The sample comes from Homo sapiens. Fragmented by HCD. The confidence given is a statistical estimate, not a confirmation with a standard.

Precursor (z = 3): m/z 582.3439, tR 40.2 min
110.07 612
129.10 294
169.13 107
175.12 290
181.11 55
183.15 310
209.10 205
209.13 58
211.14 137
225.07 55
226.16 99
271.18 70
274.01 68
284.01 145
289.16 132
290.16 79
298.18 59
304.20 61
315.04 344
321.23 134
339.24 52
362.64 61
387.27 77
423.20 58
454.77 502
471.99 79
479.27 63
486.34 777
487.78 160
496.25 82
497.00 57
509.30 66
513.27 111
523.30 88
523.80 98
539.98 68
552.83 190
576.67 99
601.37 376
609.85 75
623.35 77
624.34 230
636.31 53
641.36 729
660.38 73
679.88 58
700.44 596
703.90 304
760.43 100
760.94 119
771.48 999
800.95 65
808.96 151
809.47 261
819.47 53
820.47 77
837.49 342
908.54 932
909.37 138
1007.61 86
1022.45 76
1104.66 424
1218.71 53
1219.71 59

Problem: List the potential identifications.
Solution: KPISTNPVHAVDVVLR (secure)

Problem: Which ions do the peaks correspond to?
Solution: 110.07 [imm. H], 175.12 [y1], 181.11 [int(HA-CO)], 183.15 [int(PI-CO)], 209.10 [int(HA)], 209.13 [b2-NH3], 211.14 [int(PI)], 226.16 [b2], 271.18 [y2-NH3], 298.18 [int(PIS)], 321.23 [b3-H2O], 339.24 [b3], 387.27 [y3], 423.20 [int(HAVD)], 454.77 [y8^2+], 479.27 [b9-NH3^2+], 486.34 [y4], 487.78 [b9^2+], 513.27 [int(PISTN)], 523.30 [b10^2+], 523.80 [b10^2+ isotope], 552.83 [y10^2+], 576.67 [precursor-NH3^3+], 601.37 [y5], 609.85 [y11^2+], 623.35 [b6-H2O], 624.34 [b6-NH3], 641.36 [b6], 660.38 [y12^2+], 679.88 [b13^2+], 700.44 [y6], 703.90 [y13^2+], 760.43 [y14^2+], 760.94 [y14^2+ isotope], 771.48 [y7], 808.96 [y15^2+], 809.47 [y15^2+ isotope], 819.47 [b8-H2O], 820.47 [b8-NH3], 837.49 [b8], 908.54 [y8], 1007.61 [y9], 1104.66 [y10], 1218.71 [y11], 1219.71 [y11 isotope]

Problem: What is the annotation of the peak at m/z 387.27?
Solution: For m/z 387.27, the assignment is y3: the last 3 residues (VLR), charge 1+.

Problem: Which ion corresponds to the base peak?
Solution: m/z 771.48 corresponds to y7, i.e. the last 7 residues (AVDVVLR), charge 1+.

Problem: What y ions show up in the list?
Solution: y1, y3, y4, y5, y6, y7, y8, y9, y10, y11, y12, y13, y14 and y15.